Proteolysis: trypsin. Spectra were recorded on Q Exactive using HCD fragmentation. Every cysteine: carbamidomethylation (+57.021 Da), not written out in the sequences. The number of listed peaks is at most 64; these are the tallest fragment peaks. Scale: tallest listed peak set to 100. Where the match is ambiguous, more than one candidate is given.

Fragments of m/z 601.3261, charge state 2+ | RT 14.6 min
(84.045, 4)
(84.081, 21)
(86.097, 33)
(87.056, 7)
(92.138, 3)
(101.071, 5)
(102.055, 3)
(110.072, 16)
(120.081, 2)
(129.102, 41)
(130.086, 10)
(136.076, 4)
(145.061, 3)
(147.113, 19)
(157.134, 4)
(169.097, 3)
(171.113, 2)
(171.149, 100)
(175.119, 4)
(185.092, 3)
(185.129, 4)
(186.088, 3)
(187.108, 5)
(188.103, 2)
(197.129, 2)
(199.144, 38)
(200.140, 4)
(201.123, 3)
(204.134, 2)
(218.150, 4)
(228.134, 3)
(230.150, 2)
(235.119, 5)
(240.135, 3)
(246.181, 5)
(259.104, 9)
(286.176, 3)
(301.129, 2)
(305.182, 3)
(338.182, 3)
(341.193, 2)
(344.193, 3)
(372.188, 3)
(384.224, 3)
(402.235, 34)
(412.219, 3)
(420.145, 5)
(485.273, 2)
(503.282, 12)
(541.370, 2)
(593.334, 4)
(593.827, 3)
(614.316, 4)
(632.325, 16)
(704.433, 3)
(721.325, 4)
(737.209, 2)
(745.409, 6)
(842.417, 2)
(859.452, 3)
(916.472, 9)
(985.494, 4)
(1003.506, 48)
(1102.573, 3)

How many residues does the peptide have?
A total of 12 residues.

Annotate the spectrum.
84.045 E-H2O immonium; 84.081 K-NH3 immonium; 86.097 L/I immonium; 87.056 N immonium; 102.055 E immonium; 129.102 y1-H2O; 130.086 y1-NH3; 145.061 int SG; 147.113 y1; 169.097 int VS-H2O; 171.149 a2; 185.092 int PS; 187.108 int VS; 199.144 b2; 200.140 y2-H2O; 201.123 y2-NH3; 218.150 y2; 228.134 int NI; 259.104 int SGN; 286.176 b3; 305.182 y3; 372.188 int SGNI; 384.224 y4-H2O; 402.235 y4; 485.273 y5-H2O; 503.282 y5; 614.316 y6-H2O; 632.325 y6; 745.409 y7; 859.452 y8; 916.472 y9; 985.494 y10-H2O; 1003.506 y10; 1102.573 y11

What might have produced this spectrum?
VVSGNIETPSAK (0.99)

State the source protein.
2-isopropylmalate synthase (leuA, A3DF94, Acetivibrio thermocellus), residues 397 to 408.

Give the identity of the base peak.
At m/z 171.149: a2, corresponding to the first 2 residues (VV), charge 1+, minus CO.